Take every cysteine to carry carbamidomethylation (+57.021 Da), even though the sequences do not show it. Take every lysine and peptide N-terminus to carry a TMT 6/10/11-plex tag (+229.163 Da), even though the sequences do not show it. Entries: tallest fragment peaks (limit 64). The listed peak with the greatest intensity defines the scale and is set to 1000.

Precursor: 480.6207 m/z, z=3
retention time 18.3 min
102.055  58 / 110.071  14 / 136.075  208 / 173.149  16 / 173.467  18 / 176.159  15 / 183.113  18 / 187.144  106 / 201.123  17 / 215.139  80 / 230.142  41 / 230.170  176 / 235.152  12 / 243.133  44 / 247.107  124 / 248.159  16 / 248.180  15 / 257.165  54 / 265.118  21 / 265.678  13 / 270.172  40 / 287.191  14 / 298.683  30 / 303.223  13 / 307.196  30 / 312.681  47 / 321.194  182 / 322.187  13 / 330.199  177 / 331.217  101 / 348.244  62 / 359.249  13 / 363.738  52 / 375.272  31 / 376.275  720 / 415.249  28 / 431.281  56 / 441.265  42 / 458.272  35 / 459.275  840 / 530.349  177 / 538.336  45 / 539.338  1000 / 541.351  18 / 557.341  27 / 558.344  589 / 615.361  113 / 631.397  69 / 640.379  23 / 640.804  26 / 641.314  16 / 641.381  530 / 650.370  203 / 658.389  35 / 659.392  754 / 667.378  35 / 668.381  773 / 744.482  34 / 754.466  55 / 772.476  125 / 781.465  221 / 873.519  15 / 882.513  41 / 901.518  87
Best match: TQVTIEYK
Match probability: 99%
Other contenders: none in contention
Modifications: only the fixed ones
Monoisotopic mass: 1438.8437 Da
Precursor mass error: -2.4 ppm
Cleavages seen: 7 of 7
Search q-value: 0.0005
Species: Chaetomium thermophilum
Peak assignments: 102.06 is Imm-E | 136.08 is Imm-Y | 183.11 is int VT-H2O | 187.14 is int TI-CO | 201.12 is int VT | 215.14 is int TI | 230.17 is cleaved tag | 243.13 is int IE | 270.17 is y2++ | 303.22 is a1 | 331.22 is b1 | 359.25 is y1-NH3 | 376.28 is y1 | 431.28 is a2 | 441.27 is b2-H2O | 459.28 is b2 | 530.35 is a3 | 539.34 is y2 | 558.34 is b3 | 631.40 is a4 | 641.38 is b4-H2O | 650.37 is y3-H2O | 659.39 is b4 | 668.38 is y3 | 744.48 is a5 | 754.47 is b5-H2O | 772.48 is b5 | 781.47 is y4 | 873.52 is a6 | 882.51 is y5 | 901.52 is b6

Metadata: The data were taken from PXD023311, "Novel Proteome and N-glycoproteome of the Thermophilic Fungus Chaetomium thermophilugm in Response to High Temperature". The origin of the sample is Thermochaetoides thermophila. The sample: strain: CGMCC 3.17990; material: mycelium; medium: CCM medium; time: 3 days growth; temperature: 30, 50 and 55 °C mixed in one TMT set; fraction: 5. The proteins were cleaved with trypsin. Spectra were recorded on Q Exactive Plus using HCD fragmentation.